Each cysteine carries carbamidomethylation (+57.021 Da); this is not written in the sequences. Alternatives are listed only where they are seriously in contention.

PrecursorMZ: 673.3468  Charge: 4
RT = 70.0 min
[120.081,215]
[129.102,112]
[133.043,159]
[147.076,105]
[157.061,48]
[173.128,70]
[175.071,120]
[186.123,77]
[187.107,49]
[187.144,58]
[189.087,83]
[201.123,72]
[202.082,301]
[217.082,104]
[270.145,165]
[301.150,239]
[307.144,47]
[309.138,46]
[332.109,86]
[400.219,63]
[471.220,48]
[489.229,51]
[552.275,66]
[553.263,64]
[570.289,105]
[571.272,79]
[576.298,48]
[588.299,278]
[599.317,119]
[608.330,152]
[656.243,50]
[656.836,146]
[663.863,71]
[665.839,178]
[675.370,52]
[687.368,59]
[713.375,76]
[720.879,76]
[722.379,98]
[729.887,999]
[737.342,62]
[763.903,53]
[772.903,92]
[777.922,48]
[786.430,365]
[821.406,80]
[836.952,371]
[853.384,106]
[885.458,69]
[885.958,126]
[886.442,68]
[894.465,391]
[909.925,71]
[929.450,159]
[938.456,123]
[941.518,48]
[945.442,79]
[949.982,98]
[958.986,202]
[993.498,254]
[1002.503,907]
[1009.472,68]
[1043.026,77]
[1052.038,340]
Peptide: SSISNVVSEDTLDGTNLPSRRSLDK
Match confidence: 90%
Chemical formula: C110H188N34O44
Calculated mass: 2689.3519 Da
Intensity explained: 72%
Backbone bonds with an ion: 9 of 24
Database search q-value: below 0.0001
Marked peaks:
y(1)-H2O 129.102
a(2) 147.076
b(2)-H2O 157.061
internal-SI-CO 173.128
b(2) 175.071
internal-VS 187.107
internal-SE-CO 189.087
internal-SI 201.123
internal-SN 202.082
internal-SE 217.082
b(3)-H2O 270.145
internal-SNV 301.150
internal-SED 332.109
internal-SNVV 400.219
b(5)-H2O 471.220
b(5) 489.229
b(6)-H2O 570.289
b(6)-NH3 571.272
b(6) 588.299
y(12)-NH3²⁺ 663.863
b(7) 687.368
y(13)-H2O²⁺ 720.879
y(13)²⁺ 729.887
y(14)-NH3²⁺ 777.922
y(14)²⁺ 786.430
y(15)²⁺ 836.952
y(16)-H2O²⁺ 885.458
y(16)-NH3²⁺ 885.958
y(16)²⁺ 894.465
y(8)-NH3 941.518
y(17)-H2O²⁺ 949.982
y(17)²⁺ 958.986
y(18)-H2O²⁺ 993.498
y(18)²⁺ 1002.503
y(19)-H2O²⁺ 1043.026
y(19)²⁺ 1052.038

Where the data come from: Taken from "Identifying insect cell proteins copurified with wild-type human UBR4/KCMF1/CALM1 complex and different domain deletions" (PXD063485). The sample comes from Trichoplusia ni. Experimental condition: strain: High Five cells; material: purified recombinant human UBR4/KCMF1/CALM1 complex with copurified insect proteins; extract: HisTrap affinity and size-exclusion purification. The digest was prepared with trypsin. Which instrument and fragmentation? Orbitrap Exploris 480 and HCD.